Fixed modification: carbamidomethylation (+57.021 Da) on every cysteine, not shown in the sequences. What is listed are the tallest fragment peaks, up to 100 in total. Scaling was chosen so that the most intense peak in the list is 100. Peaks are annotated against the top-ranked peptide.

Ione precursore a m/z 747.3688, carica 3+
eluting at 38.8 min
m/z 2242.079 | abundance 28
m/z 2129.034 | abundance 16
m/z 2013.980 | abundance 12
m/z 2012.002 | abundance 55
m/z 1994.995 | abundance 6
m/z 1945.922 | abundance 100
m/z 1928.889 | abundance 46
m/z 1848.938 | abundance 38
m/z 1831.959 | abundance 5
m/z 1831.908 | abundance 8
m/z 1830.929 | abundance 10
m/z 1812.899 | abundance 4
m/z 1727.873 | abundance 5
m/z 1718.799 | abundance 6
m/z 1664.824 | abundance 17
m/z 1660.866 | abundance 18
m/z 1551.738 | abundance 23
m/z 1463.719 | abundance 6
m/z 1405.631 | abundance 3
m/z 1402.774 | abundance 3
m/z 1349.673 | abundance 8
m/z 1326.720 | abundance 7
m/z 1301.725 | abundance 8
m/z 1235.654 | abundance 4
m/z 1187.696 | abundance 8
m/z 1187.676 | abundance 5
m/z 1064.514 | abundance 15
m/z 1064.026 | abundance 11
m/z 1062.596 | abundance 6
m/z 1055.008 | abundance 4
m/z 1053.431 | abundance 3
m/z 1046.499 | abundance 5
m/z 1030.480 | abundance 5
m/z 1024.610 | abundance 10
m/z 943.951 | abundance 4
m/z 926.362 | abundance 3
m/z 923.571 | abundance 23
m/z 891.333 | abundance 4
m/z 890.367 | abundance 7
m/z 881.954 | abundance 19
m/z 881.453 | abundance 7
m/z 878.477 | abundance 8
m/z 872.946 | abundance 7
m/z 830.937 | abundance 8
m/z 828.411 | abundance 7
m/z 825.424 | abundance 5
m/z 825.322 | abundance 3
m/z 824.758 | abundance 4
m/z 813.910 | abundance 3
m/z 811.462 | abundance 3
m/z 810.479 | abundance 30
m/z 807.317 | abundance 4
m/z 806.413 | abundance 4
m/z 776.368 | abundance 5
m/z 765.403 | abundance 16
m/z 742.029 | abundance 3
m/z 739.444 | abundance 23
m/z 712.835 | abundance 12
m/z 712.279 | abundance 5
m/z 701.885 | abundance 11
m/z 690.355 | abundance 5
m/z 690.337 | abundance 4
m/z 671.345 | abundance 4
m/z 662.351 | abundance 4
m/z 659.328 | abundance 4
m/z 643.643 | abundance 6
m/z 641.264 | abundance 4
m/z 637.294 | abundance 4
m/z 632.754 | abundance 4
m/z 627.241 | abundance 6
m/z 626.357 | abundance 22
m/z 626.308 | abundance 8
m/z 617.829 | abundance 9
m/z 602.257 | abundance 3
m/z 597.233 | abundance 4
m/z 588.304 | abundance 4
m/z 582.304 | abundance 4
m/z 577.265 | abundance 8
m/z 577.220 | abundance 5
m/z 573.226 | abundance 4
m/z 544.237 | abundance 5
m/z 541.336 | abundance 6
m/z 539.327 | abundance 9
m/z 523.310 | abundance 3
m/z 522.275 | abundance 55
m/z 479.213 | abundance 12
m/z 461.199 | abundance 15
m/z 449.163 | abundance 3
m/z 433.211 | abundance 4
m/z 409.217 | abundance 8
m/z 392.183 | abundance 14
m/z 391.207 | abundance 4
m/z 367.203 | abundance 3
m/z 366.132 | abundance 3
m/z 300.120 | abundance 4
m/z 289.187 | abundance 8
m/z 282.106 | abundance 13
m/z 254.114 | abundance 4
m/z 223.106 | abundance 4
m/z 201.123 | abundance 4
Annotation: 289.19: y3, 539.33: y5, 626.36: y6, 739.44: y7, 810.48: y8, 923.57: y9, 1024.61: y10, 1187.68: y11, 1301.73: y12, 1402.77: y13, 701.89: y13++, 1660.87: y15, 830.94: y15++, 881.45: y16++, 1848.94: y17, 2012.00: y18, 1064.03: y19++, 392.18: b3, 479.21: b4, 1053.43: b9, 872.95: y16-NH3++, 1830.93: y17-H2O, 1831.91: y17-NH3, 1995.00: y18-NH3, 1055.01: y19-H2O++, 461.20: b4-H2O, 201.12: a2, 366.13: internal DYS, 409.22: internal ALSH
Leading candidate: IDYSTEETNYTLALSHLAAK - very likely
Mods: none; Molecular formula: C99H154N24O35; Monoisotopic mass: 2239.1008 Da; Precursor error: -7.3 ppm; Share of listed intensity explained: 37%; Protein match: von Willebrand factor type A domain protein (CCNA_00602, A0A0H3C444); Taxon: Caulobacter vibrioides; Order not shown by the fragments: H16-L17, A18-K20

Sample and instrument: The sample was sourced from Caulobacter vibrioides NA1000. Conditions of this sample: strain: NA1000; material: whole cells. Cleavage enzyme: trypsin. Instrument used: timsTOF Pro.